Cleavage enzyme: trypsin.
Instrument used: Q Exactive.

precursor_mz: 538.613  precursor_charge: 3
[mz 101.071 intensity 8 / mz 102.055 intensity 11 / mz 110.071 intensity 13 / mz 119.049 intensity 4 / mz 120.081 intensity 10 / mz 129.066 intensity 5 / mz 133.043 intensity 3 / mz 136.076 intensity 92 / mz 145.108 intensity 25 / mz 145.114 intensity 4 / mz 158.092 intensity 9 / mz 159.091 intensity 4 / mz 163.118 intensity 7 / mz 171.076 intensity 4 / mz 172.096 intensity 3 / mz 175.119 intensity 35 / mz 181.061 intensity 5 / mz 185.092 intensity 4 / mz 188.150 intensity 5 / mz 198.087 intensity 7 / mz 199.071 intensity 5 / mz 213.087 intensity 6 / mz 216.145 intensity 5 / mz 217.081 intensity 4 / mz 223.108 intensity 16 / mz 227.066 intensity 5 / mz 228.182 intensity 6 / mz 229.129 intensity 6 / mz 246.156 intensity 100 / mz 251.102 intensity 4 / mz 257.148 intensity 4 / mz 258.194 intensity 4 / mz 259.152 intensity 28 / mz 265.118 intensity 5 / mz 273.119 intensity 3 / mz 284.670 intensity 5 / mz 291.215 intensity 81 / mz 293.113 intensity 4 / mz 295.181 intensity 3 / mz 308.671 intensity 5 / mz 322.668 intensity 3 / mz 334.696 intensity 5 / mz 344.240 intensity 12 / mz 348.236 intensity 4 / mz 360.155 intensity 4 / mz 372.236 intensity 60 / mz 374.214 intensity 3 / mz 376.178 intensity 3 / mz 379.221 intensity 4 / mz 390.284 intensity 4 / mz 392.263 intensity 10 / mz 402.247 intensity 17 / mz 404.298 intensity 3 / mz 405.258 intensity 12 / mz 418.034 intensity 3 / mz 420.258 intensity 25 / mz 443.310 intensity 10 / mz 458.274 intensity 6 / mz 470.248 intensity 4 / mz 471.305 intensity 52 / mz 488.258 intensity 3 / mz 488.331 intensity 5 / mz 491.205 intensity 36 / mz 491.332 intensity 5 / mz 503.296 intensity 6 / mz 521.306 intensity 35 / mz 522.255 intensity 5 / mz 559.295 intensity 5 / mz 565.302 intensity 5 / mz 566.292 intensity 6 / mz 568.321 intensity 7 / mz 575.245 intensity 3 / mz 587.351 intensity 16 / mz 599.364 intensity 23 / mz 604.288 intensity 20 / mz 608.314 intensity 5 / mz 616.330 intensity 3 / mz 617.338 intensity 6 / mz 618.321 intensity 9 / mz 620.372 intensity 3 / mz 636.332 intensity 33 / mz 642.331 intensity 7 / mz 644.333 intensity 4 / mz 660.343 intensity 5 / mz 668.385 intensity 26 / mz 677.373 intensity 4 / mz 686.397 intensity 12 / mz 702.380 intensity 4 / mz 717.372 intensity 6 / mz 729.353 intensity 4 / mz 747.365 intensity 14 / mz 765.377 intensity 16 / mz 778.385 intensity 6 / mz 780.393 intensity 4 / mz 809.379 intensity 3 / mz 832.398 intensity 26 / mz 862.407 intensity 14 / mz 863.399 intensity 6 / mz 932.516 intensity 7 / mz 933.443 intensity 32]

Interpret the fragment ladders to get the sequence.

Neutral mass 1612.817 Da (precursor m/z 538.613, 3+).

y series (read from the C-terminus; start 19.018, water plus a proton):
y1 291.215: +272.197 = K(+144.10)
y2 420.258: +129.043 = E
y3 521.306: +101.048 = T
y4 636.332: +115.026 = D
y5 765.377: +129.045 = E
Gap from the last y ion to MH+: 848.45 = a gap (residues unknown)

b ions, from the N-terminus, starting at a proton (1.007):
b1 259.152: +258.145 = N with the terminal +144.10
b2 372.236: +113.084 = L/I
b3 471.305: +99.069 = V
b4 599.364: +128.059 = Q
b5 686.397: +87.033 = S

Across the two ladders, b 686.397 to the complement of y 765.377: 163.06 = Y

For the matched peptide, [+144.1021]-NIVQSYEDTEK[+144.1021], the calculated mass is 1612.819 Da. The steps do not tell L from I, so the letters chosen there are not shown by the ladders.

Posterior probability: 0.99
Peak identities: 101.071: Imm-Q, 102.055: Imm-E, 136.076: Imm-Y, 145.108: tag ion, 199.071: internal-DT-H2O, 217.081: internal-DT, 223.108: internal-SY-CO, 251.102: internal-SY, 259.152: b(1), 265.118: internal-YE-CO, 291.215: y(1), 293.113: internal-YE, 344.240: a(2), 372.236: b(2), 402.247: y(2)-H2O, 420.258: y(2), 443.310: a(3), 471.305: b(3), 503.296: y(3)-H2O, 521.306: y(3), 599.364: b(4), 618.321: y(4)-H2O, 636.332: y(4), 668.385: b(5)-H2O, 686.397: b(5), 747.365: y(5)-H2O, 765.377: y(5)